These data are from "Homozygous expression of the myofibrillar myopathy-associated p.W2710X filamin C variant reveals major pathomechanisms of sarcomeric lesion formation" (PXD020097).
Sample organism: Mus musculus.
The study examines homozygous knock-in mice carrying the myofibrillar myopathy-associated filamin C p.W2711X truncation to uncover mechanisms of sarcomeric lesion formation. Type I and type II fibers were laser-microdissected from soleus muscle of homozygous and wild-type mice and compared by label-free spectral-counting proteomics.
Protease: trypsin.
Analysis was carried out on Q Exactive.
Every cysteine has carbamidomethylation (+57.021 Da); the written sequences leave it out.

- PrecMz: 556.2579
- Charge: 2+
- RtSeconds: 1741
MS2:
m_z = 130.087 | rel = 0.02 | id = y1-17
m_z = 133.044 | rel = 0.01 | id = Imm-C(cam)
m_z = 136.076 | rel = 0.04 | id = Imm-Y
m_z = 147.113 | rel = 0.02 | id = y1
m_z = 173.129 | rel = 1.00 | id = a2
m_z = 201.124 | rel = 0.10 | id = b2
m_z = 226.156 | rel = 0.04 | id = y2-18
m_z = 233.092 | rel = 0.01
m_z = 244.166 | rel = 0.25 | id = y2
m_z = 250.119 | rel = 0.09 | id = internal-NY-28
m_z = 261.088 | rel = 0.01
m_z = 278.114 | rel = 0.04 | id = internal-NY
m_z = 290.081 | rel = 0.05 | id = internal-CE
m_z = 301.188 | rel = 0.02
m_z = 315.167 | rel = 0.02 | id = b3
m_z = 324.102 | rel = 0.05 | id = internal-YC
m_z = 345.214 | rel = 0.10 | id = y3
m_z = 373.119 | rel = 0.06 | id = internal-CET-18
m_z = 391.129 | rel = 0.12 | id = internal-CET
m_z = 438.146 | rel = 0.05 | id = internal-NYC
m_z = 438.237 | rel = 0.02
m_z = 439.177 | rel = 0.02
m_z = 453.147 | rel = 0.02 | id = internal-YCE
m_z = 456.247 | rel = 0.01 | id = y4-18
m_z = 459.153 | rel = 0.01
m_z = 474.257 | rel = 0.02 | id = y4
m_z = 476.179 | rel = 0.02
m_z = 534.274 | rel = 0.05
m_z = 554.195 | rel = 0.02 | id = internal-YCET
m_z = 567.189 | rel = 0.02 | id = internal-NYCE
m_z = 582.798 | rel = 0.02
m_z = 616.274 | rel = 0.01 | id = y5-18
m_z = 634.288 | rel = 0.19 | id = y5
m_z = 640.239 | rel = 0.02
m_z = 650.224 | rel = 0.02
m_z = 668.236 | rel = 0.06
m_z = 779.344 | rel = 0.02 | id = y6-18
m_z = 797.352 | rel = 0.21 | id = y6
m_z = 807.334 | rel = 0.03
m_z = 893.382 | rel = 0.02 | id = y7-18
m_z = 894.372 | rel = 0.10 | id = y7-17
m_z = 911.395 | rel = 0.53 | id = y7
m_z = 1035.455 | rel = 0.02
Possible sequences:
1. SINYCETPK | 99%
Monoisotopic mass: 1110.5016 Da
Mass error: -0.3 ppm
Matched intensity: 91%
Bonds covered: 7 of 8
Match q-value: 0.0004
Organism: Mus musculus
Order taken from the database: S1-I2